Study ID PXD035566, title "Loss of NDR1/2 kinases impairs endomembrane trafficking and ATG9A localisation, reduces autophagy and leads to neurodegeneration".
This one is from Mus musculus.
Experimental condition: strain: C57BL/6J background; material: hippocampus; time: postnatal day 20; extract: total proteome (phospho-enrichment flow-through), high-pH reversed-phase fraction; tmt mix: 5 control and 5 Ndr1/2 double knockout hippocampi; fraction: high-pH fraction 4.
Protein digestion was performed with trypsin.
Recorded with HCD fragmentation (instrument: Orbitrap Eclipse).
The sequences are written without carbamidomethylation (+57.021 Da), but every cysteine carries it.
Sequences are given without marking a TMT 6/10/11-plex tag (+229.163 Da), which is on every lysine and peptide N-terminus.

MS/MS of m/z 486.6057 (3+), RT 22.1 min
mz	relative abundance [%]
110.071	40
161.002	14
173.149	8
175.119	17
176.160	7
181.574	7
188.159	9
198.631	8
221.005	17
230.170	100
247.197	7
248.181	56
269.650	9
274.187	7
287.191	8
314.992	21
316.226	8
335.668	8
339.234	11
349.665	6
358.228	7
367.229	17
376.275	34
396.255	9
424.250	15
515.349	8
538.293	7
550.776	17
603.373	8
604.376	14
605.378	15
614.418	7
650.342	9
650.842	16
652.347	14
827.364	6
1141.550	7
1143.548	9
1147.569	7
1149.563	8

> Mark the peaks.
- 110.071: immonium H
- 230.170: intact tag
- 269.650: b3^2+
- 287.191: b1
- 316.226: y3^2+
- 349.665: b4^2+
- 376.275: y1
- 396.255: a2
- 424.250: b2
- 515.349: y2-NH3
- 538.293: b3
- 614.418: y3-NH3
- 827.364: b5

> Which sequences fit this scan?
1. GHNCEVRK [firm]

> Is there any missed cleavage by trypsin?
1 missed: after R7.

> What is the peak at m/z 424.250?
What appears at m/z 424.250 is b2, namely the first 2 residues (GH), charge 1+.